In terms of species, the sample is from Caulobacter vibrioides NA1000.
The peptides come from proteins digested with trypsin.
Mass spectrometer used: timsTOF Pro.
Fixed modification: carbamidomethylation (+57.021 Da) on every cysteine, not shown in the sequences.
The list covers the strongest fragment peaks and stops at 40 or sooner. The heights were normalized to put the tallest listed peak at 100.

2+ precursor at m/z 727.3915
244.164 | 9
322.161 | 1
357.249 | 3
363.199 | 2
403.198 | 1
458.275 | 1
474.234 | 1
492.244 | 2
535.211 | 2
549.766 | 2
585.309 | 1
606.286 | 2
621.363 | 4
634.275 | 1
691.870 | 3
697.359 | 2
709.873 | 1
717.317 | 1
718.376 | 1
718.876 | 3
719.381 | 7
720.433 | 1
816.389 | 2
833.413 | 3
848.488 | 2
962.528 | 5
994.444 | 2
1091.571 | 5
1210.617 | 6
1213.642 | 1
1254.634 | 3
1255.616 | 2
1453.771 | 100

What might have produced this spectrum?
AKYENQVYTLPK, probability 99%

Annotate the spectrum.
1453.771 [parent], 244.164 [y(2)], 1210.617 [b(10)], 1091.571 [y(9)], 962.528 [y(8)], 621.363 [y(5)], 718.876 [parent-NH3(2+)], 1254.634 [y(10)], 691.870 [y(11)(2+)], 357.249 [y(3)], 833.413 [b(7)], 816.389 [b(7)-NH3], 535.211 [internal YENQ], 363.199 [b(3)], 848.488 [y(7)], 492.244 [b(4)], 606.286 [b(5)], 720.433 [y(6)], 718.376 [parent-H2O(2+)], 717.317 [b(6)-NH3], 474.234 [b(4)-H2O]

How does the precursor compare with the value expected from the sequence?
The mass error is +4.9 ppm, as the calculated m/z is 727.3879.

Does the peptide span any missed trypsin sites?
1; cleavage was missed after K2.